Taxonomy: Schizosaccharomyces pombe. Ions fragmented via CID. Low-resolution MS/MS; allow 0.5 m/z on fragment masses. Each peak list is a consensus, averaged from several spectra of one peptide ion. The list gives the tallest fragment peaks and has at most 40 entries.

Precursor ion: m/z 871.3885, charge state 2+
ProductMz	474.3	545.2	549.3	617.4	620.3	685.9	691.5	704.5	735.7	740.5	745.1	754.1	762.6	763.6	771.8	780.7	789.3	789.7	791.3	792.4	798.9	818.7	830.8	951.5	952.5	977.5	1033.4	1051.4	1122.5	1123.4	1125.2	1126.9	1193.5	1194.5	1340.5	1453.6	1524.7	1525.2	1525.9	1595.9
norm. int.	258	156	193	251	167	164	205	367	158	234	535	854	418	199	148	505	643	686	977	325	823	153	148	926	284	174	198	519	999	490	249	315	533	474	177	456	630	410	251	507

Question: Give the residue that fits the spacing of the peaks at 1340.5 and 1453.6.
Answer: Difference 113.1, in line with leucine or isoleucine (L/I) (residue mass 113.1).

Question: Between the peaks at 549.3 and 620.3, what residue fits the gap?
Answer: Gap 71.0: alanine (A), residue mass 71.0.

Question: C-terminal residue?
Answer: Glutamine, Q.

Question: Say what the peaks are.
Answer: 549.3 y5, 617.4 b5, 620.3 y6, 691.5 y7, 704.5 b6, 791.3 b7, 792.4 b7+i, 951.5 y9, 952.5 y9+i, 1033.4 b9-H2O, 1051.4 b9, 1122.5 b10, 1123.4 b10+i, 1193.5 b11, 1194.5 b11+i, 1340.5 b12, 1453.6 b13, 1524.7 b14, 1595.9 b15

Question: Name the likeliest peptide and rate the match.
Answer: TDRDESSPYAAM[+15.9949]LAAQ - 0.99

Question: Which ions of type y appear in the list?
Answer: y5, y6, y7 and y9.